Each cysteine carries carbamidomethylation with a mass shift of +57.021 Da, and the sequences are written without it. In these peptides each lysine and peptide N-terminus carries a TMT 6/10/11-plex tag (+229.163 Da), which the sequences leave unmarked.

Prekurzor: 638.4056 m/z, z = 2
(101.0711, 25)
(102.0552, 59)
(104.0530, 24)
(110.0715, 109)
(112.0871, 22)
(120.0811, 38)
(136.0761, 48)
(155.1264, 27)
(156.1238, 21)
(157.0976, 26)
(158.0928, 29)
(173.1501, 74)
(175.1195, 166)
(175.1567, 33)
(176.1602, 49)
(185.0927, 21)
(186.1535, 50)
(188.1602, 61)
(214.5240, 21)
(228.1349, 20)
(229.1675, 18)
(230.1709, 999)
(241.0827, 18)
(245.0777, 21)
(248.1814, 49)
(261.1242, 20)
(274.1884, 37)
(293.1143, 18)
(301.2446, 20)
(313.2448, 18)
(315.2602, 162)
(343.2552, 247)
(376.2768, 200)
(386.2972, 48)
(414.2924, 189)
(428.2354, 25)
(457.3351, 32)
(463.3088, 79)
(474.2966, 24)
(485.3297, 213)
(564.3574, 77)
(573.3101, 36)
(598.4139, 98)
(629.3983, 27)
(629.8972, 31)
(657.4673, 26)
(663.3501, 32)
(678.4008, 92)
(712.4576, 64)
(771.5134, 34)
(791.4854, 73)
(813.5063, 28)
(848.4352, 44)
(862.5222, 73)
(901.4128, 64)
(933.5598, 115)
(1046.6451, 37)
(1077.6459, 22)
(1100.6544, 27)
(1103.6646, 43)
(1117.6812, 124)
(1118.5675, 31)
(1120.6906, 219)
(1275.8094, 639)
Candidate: LAALNTSK, almost certain, 99%
Bond coverage: 7 of 7 | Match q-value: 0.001 | Species: Homo sapiens | Measured neutral mass: 1274.797 Da
Ion assignments:
(101.0711, 25) "none"
(102.0552, 59) "none"
(104.0530, 24) "none"
(110.0715, 109) "none"
(112.0871, 22) "none"
(120.0811, 38) "none"
(136.0761, 48) "none"
(155.1264, 27) "none"
(156.1238, 21) "none"
(157.0976, 26) "none"
(158.0928, 29) "none"
(173.1501, 74) "none"
(175.1195, 166) "none"
(175.1567, 33) "none"
(176.1602, 49) "none"
(185.0927, 21) "none"
(186.1535, 50) "none"
(188.1602, 61) "none"
(214.5240, 21) "none"
(228.1349, 20) "none"
(229.1675, 18) "none"
(230.1709, 999) "tag ion"
(241.0827, 18) "none"
(245.0777, 21) "none"
(248.1814, 49) "none"
(261.1242, 20) "none"
(274.1884, 37) "none"
(293.1143, 18) "none"
(301.2446, 20) "none"
(313.2448, 18) "none"
(315.2602, 162) "a1"
(343.2552, 247) "b1"
(376.2768, 200) "y1"
(386.2972, 48) "a2"
(414.2924, 189) "b2"
(428.2354, 25) "none"
(457.3351, 32) "a3"
(463.3088, 79) "y2"
(474.2966, 24) "none"
(485.3297, 213) "b3"
(564.3574, 77) "y3"
(573.3101, 36) "none"
(598.4139, 98) "b4"
(629.3983, 27) "parent-H2O^2"
(629.8972, 31) "parent-NH3^2"
(657.4673, 26) "none"
(663.3501, 32) "none"
(678.4008, 92) "y4"
(712.4576, 64) "b5"
(771.5134, 34) "none"
(791.4854, 73) "y5"
(813.5063, 28) "b6"
(848.4352, 44) "none"
(862.5222, 73) "y6"
(901.4128, 64) "none"
(933.5598, 115) "y7"
(1046.6451, 37) "none"
(1077.6459, 22) "none"
(1100.6544, 27) "none"
(1103.6646, 43) "none"
(1117.6812, 124) "none"
(1118.5675, 31) "none"
(1120.6906, 219) "none"
(1275.8094, 639) "parent"

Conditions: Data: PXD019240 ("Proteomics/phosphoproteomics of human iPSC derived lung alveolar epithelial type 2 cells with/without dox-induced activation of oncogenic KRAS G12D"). The sample was taken from Homo sapiens. Recorded for this sample: strain: iPSC line with NKX2-1 GFP and SFTPC tdTomato reporters; material: iPSC-derived alveolar epithelial type 2 cells; genotype: doxycycline-inducible KRAS G12D in AAVS1; extract: whole proteome; tmt mix: doxycycline vs vehicle. Digestion of the proteins employed trypsin. MS used: Q Exactive HF-X. Charge deconvolution was applied to those fragments whose charge was readable.